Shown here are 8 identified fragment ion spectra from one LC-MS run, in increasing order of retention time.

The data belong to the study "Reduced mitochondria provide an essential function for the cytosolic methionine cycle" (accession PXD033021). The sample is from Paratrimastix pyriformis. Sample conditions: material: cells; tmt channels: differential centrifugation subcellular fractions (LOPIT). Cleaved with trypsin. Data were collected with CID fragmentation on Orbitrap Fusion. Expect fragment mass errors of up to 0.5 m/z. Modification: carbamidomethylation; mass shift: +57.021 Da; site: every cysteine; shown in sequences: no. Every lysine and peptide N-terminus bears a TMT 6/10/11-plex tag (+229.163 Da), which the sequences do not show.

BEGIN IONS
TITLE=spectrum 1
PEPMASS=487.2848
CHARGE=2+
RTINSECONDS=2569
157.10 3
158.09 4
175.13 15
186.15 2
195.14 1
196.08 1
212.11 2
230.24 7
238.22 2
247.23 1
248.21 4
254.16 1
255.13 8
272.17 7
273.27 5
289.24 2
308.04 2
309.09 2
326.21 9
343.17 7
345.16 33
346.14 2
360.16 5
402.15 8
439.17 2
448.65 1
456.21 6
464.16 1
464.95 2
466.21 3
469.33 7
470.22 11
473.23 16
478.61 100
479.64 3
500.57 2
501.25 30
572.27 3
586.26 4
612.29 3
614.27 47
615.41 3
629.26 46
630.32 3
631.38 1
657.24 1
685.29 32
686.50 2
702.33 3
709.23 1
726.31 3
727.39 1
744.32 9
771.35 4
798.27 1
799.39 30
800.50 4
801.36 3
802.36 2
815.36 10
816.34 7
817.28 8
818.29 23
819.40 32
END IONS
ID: DGVIANR, probability 0.99
Peak assignments:
* 175.13 = y1
* 360.16 = y3
* 572.27 = y5
* 629.26 = y6
* 345.16 = b1
* 402.15 = b2
* 501.25 = b3
* 614.27 = b4
* 685.29 = b5
* 799.39 = b6
* 157.10 = y1-H2O
* 158.09 = y1-NH3
* 272.17 = y2-NH3
* 343.17 = y3-NH3
* 456.21 = y4-NH3
* 612.29 = y6-NH3
* 473.23 = y4 or a3
* 478.61 = precursor-H2O++
* 615.41 = b4 iso1
* 630.32 = y6 iso1
* 800.50 = b6 iso1

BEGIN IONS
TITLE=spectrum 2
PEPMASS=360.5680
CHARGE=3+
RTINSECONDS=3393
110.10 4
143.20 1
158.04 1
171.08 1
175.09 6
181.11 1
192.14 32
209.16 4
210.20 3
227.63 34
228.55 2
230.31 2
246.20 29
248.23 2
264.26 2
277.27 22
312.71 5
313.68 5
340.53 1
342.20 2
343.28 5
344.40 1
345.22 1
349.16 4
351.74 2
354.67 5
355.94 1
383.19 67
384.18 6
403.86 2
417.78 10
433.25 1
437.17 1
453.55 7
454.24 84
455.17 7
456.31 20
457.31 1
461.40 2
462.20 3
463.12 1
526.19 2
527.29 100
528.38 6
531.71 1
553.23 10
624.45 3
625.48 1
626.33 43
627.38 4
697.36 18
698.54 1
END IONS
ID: LLAVAHAR, probability 0.99
Peak assignments:
* 175.09 = y1
* 246.20 = y2
* 383.19 = y3
* 192.14 = y3++
* 454.24 = y4
* 227.63 = y4++
* 553.23 = y5
* 277.27 = y5++
* 624.45 = y6
* 312.71 = y6++
* 343.28 = b1
* 456.31 = b2
* 527.29 = b3
* 626.33 = b4
* 313.68 = b4++
* 697.36 = b5
* 349.16 = b5++
* 417.78 = b6++
* 453.55 = b7++
* 354.67 = precursor-H2O+++
* 110.10 = H immonium
* 384.18 = y3 iso1
* 455.17 = y4 iso1
* 457.31 = b2 iso1
* 528.38 = b3 iso1
* 625.48 = y6 iso1
* 627.38 = b4 iso1
* 698.54 = b5 iso1

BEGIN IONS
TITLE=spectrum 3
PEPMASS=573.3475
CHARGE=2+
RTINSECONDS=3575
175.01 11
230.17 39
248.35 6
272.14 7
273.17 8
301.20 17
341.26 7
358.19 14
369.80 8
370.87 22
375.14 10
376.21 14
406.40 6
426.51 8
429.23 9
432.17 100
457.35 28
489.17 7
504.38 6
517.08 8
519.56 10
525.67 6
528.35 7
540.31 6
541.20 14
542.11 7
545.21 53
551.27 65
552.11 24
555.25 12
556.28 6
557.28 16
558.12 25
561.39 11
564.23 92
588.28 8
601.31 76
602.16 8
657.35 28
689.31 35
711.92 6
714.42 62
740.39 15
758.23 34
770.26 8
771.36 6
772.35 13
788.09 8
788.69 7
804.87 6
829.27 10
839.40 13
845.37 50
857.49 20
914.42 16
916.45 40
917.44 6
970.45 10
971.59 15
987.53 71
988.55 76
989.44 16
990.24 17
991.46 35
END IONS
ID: AGVTVTVGGR, probability 0.99
Peak assignments:
* 175.01 = y1
* 489.17 = y5
* 588.28 = y6
* 689.31 = y7
* 845.37 = y9
* 301.20 = b1
* 358.19 = b2
* 457.35 = b3
* 558.12 = b4
* 657.35 = b5
* 758.23 = b6
* 857.49 = b7
* 914.42 = b8
* 971.59 = b9
* 272.14 = y3-NH3
* 540.31 = b4-H2O
* 740.39 = b6-H2O
* 839.40 = b7-H2O
* 273.17 = a1
* 429.23 = a3
* 564.23 = precursor-H2O++

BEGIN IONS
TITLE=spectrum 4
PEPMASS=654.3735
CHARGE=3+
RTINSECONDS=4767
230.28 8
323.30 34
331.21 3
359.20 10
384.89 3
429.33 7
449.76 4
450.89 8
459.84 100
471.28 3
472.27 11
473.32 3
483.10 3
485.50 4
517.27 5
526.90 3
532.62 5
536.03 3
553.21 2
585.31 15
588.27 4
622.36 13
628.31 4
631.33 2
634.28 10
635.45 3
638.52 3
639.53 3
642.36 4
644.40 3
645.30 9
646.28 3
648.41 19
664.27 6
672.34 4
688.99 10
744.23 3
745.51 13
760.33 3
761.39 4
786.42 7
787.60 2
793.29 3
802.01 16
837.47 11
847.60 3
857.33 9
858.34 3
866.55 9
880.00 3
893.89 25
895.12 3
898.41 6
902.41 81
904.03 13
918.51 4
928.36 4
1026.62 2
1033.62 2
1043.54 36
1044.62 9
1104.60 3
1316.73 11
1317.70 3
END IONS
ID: EIISNAADASDKIR, probability 0.99
Peak assignments:
* 323.30 = y3++
* 760.33 = y4
* 847.60 = y5
* 918.51 = y6
* 1033.62 = y7
* 517.27 = y7++
* 1104.60 = y8
* 588.27 = y9++
* 688.99 = y11++
* 745.51 = y12++
* 802.01 = y13++
* 359.20 = b1
* 472.27 = b2
* 585.31 = b3
* 672.34 = b4
* 786.42 = b5
* 857.33 = b6
* 928.36 = b7
* 1043.54 = b8
* 1316.73 = b11
* 837.47 = b12++
* 893.89 = b13++
* 331.21 = a1
* 644.40 = a4
* 459.84 = y11+++ or y6++
* 645.30 = y10++ or y3
* 648.41 = precursor-H2O+++
* 473.32 = b2 iso1
* 787.60 = b5 iso1
* 858.34 = b6 iso1
* 1044.62 = b8 iso1
* 1317.70 = b11 iso1

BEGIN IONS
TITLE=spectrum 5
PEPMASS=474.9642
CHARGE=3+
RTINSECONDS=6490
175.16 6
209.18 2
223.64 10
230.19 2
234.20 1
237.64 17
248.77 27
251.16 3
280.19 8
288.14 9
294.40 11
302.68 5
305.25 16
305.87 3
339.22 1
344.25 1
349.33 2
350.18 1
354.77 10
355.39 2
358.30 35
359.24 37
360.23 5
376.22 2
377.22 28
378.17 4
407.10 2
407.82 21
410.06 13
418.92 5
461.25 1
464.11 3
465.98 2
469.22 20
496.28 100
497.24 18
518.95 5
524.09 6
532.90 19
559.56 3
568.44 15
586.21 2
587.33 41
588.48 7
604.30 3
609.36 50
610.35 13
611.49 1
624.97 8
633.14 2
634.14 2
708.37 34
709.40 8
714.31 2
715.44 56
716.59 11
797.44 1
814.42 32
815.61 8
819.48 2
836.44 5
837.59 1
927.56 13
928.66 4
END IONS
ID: FPLQVLHAIR, probability 0.99
Peak assignments:
* 175.16 = y1
* 288.14 = y2
* 359.24 = y3
* 496.28 = y4
* 248.77 = y4++
* 609.36 = y5
* 305.25 = y5++
* 708.37 = y6
* 354.77 = y6++
* 836.44 = y7
* 418.92 = y7++
* 377.22 = b1
* 237.64 = b2++
* 587.33 = b3
* 294.40 = b3++
* 715.44 = b4
* 358.30 = b4++
* 814.42 = b5
* 407.82 = b5++
* 927.56 = b6
* 532.90 = b7++
* 568.44 = b8++
* 624.97 = b9++
* 819.48 = y7-NH3
* 469.22 = precursor-H2O+++
* 360.23 = y3 iso1
* 378.17 = b1 iso1
* 497.24 = y4 iso1
* 588.48 = b3 iso1
* 610.35 = y5 iso1
* 709.40 = y6 iso1
* 716.59 = b4 iso1
* 815.61 = b5 iso1
* 837.59 = y7 iso1
* 928.66 = b6 iso1

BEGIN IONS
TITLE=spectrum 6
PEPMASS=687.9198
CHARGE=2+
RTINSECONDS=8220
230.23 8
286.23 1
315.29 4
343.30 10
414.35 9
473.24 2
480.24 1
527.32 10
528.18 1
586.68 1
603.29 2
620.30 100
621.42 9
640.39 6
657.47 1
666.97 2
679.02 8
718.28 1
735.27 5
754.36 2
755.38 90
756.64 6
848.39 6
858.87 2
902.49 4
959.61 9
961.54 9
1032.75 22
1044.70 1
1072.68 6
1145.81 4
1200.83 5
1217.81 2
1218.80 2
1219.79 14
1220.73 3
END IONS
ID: IALLDFGLQR, probability 0.99
Peak assignments:
* 473.24 = y4
* 620.30 = y5
* 735.27 = y6
* 848.39 = y7
* 961.54 = y8
* 1032.75 = y9
* 343.30 = b1
* 414.35 = b2
* 527.32 = b3
* 640.39 = b4
* 755.38 = b5
* 902.49 = b6
* 959.61 = b7
* 1072.68 = b8
* 1200.83 = b9
* 603.29 = y5-NH3
* 315.29 = a1
* 679.02 = precursor-H2O++
* 528.18 = b3 iso1
* 621.42 = y5 iso1

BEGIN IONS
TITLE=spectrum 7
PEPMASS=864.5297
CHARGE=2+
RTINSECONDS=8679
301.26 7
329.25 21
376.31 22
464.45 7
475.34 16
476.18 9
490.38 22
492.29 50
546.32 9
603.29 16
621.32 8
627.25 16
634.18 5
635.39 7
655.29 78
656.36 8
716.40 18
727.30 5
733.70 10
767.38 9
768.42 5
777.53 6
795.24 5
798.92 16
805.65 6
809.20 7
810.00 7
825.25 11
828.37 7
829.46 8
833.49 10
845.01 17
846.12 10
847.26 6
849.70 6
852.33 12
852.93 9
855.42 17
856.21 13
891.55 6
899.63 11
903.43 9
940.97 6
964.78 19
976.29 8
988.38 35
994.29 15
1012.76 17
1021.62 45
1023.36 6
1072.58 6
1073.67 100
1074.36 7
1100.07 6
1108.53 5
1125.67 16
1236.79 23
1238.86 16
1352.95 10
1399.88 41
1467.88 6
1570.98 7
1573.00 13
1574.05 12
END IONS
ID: VYYPFLLINK, probability 0.99
Peak assignments:
* 376.31 = y1
* 490.38 = y2
* 603.29 = y3
* 716.40 = y4
* 829.46 = y5
* 1073.67 = y7
* 1236.79 = y8
* 1399.88 = y9
* 329.25 = b1
* 492.29 = b2
* 655.29 = b3
* 899.63 = b5
* 1125.67 = b7
* 1238.86 = b8
* 475.34 = b2-NH3
* 301.26 = a1
* 464.45 = a2
* 627.25 = a3
* 855.42 = precursor-H2O++
* 656.36 = b3 iso1

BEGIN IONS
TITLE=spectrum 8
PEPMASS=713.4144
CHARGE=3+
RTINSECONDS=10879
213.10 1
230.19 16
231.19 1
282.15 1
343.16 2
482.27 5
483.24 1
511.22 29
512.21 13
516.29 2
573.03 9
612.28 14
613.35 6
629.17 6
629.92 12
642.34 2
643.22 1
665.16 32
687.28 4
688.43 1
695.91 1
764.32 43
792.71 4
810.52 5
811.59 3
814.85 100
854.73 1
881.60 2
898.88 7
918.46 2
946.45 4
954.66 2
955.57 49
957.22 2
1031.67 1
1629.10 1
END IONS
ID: AGDTISSGILLAVVTPALPN, probability 0.90
Peak assignments:
* 230.19 = y2
* 343.16 = y3
* 511.22 = y5
* 612.28 = y6
* 810.52 = y8
* 881.60 = y9
* 687.28 = b5
* 918.46 = b8
* 516.29 = b9++
* 573.03 = b10++
* 629.17 = b11++
* 665.16 = b12++
* 764.32 = b14++
* 814.85 = b15++
* 898.88 = b17++
* 512.21 = y5 iso1
* 613.35 = y6 iso1
* 688.43 = b5 iso1
* 811.59 = y8 iso1